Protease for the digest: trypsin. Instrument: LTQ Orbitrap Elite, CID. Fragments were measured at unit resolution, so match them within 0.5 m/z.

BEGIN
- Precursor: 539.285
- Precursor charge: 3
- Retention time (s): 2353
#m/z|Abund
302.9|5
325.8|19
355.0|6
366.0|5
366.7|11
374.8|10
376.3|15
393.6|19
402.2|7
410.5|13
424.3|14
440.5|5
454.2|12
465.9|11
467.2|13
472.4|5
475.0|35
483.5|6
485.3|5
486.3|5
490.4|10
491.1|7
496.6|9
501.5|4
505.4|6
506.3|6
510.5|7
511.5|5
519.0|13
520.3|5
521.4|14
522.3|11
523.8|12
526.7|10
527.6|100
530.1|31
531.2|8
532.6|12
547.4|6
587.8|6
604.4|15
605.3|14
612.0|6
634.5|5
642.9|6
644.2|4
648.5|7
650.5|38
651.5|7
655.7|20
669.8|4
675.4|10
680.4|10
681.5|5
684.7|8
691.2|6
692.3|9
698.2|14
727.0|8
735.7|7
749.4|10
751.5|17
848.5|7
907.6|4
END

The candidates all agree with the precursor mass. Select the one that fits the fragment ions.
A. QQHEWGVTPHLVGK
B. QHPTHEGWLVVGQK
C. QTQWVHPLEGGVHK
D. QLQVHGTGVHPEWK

A: QQHEWGVTPHLVGK. b and y ions that find a matching peak: 14 for A, 5 for B, 3 for C and 2 for D.

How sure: near certain, 99%
Marked peaks: 325.8 [y6++], 376.3 [y7++ or b3-H2O], 424.3 [b7-H2O++], 454.2 [y9++ or y12+++], 475.0 [b8-H2O++], 532.6 [b9++], 547.4 [y10++], 612.0 [y11++], 650.5 [y6], 651.5 [y6 isotope], 680.4 [y12++], 692.3 [b5-NH3], 749.4 [b6-NH3], 751.5 [y7], 907.6 [y9]